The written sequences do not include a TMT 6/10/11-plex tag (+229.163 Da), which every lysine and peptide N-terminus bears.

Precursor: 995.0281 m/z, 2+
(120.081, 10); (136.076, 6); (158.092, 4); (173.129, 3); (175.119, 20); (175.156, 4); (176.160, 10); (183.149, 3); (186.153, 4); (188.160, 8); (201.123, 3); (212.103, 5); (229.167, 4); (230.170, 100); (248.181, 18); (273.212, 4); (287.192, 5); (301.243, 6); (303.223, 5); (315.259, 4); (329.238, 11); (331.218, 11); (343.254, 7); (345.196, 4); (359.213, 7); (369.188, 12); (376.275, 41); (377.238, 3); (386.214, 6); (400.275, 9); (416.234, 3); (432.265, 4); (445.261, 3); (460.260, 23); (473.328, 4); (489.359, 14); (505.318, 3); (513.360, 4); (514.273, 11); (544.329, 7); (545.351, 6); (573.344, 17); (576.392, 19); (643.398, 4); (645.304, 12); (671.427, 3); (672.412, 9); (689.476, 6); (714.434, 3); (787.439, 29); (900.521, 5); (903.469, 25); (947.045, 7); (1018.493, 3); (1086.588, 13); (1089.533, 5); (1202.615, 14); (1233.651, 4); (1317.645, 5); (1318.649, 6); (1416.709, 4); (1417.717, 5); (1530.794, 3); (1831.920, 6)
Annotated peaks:
175.119: y1 +R
386.214: y3 +PN
514.273: y4 +Q
903.469: y7 +FIE
1018.493: y8 +D
1089.533: y9 +A
1202.615: y10 +I
1317.645: y11 +D
1416.709: y12 +V
331.218: b1 +T
460.260: b2 +E
573.344: b3 +L
672.412: b4 +V
787.439: b5 +D
900.521: b6 +I
1086.588: b8 +AD
1233.651: b9 +F
158.092: y1-NH3
369.188: y3-NH3
303.223: a1
432.265: a2
545.351: a3
120.081: F immonium
230.170: whole tag
1318.649: y11 iso1
1417.717: y12 iso1
Call: TELVDIADFIEQPNR
Probability correct: 99%
Mass error: -0.1 ppm
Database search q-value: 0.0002

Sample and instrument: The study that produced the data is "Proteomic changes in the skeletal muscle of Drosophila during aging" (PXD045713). Taxon: Drosophila melanogaster. Sample details: run type: fraction series; strain: w1118; material: thorax (skeletal muscle), male; mixed conditions: age 1 week and 8 weeks; fraction: 15. Enzyme: trypsin. Data were collected with HCD fragmentation on Orbitrap Fusion.